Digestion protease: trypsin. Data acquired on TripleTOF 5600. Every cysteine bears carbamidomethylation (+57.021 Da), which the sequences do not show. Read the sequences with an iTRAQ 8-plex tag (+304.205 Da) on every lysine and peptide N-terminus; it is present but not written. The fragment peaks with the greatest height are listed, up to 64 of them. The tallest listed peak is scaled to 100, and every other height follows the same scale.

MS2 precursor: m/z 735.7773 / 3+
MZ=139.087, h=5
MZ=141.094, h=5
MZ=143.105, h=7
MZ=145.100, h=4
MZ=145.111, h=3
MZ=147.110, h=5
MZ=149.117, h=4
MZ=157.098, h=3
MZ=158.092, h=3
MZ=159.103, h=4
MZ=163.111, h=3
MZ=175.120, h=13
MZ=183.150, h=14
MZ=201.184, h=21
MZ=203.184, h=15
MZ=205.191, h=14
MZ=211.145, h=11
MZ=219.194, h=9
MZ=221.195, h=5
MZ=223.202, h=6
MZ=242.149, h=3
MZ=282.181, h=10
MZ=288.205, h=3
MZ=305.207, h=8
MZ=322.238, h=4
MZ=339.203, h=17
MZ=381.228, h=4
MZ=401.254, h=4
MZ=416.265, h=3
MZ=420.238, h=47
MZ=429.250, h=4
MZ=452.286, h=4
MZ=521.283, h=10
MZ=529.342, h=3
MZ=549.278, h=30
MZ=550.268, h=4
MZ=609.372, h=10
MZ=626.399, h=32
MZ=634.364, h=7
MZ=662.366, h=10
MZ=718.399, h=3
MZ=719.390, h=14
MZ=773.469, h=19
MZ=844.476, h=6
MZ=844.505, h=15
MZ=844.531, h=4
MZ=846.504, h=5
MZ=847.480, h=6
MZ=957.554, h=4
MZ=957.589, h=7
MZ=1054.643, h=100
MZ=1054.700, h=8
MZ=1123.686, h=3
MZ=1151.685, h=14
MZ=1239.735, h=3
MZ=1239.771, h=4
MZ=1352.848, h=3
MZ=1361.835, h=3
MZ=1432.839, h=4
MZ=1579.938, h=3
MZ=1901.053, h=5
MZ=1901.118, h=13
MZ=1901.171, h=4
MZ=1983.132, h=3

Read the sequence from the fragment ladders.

The precursor ion (m/z 735.7773, charge 3+) has a neutral mass of 2204.310 Da.

Starting from water plus a proton (19.018), the y series reads from the C-terminus:
y1 175.120: +156.102 = R
y2 288.205: +113.085 = L/I
y3 416.265: +128.060 = Q
y4 529.342: +113.077 = L/I
y5 626.399: +97.057 = P
y6 773.469: +147.070 = F
y7 844.505: +71.036 = A
y8 957.589: +113.084 = L/I
y9 1054.643: +97.054 = P
Spacing between the final y ion and MH+: 1150.67 = a stretch that the mass alone does not identify

Take a proton (1.007) as the start and read the b series from the N-terminus:
b1 420.238: +419.231 = D with the terminal +304.21
b2 549.278: +129.040 = E
b3 662.366: +113.088 = L/I
b4 719.390: +57.024 = G
b5 1151.685: +432.295 = K(+304.21)
b7 1361.835: +210.150 = maybe L/I + P; order not shown
b9 1579.938: +218.103 = maybe A + F; order not shown

The peptide matched here is DEIGKPLAFPLQIR; its mass is calculated as 2204.314 Da. The masses do not tell L from I, so that choice is not read from the ladders.

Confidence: 99%
Annotation: 158.092 = y1-NH3+ | 175.120 = y1+ | 183.150 = int PL-CO | 211.145 = int PL | 242.149 = int LQ | 282.181 = int PLA | 288.205 = y2+ | 339.203 = int PLQ | 416.265 = y3+ | 420.238 = b1+ | 429.250 = int PLAF | 452.286 = int PLQI | 521.283 = a2+ | 529.342 = y4+ | 549.278 = b2+ | 609.372 = y5-NH3+ | 626.399 = y5+ | 634.364 = a3+ | 662.366 = b3+ | 719.390 = b4+ | 773.469 = y6+ | 844.505 = y7+ | 957.589 = y8+ | 1054.643 = y9+ | 1151.685 = b5+ | 1361.835 = b7+ | 1432.839 = b8+ | 1579.938 = b9+ | 1901.118 = b12-NH3+